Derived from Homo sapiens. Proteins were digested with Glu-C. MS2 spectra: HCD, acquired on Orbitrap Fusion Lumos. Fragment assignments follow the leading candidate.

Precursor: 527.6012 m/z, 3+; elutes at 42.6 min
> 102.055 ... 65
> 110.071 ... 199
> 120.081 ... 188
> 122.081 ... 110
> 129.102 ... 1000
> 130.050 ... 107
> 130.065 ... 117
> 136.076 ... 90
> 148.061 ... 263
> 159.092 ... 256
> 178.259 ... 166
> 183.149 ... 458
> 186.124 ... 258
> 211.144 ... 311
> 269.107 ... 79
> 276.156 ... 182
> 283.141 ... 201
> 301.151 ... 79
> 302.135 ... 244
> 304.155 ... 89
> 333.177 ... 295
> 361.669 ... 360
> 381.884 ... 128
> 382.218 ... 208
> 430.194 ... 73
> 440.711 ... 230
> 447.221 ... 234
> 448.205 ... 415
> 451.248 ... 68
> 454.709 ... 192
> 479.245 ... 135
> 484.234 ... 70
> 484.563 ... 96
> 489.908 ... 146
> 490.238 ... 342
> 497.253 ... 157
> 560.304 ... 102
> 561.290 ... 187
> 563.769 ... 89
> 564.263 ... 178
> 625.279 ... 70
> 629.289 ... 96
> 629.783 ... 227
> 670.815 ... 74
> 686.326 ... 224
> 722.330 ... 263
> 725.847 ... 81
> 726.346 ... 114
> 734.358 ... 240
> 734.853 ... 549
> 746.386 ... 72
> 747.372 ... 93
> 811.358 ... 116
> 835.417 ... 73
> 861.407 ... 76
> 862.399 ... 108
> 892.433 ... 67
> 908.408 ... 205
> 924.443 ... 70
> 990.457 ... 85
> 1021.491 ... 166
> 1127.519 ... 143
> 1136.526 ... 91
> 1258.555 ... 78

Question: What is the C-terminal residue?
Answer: The residue is glutamate (E).

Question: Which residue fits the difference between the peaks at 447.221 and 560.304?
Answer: The spacing of 113.083 matches leucine or isoleucine (L/I), whose residue mass is 113.084.

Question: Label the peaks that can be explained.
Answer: 102.055: E immonium; 110.071: H immonium; 130.050: y1-H2O; 148.061: y1; 159.092: W immonium; 183.149: a2; 211.144: b2; 276.156: y2; 333.177: y3; 430.194: y4-NH3; 447.221: y4; 479.245: internal PIMH; 489.908: y12^3; 560.304: y5; 563.769: y9^2; 629.289: y10^2; 722.330: internal PIMHQD; 725.847: y12-NH3^2; 726.346: y12-NH3^2 13C; 734.358: y12^2; 746.386: y6; 835.417: b7; 861.407: y7; 1021.491: b8

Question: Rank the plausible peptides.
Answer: LPIMHQDWLNGKE
Chance of being right: 99%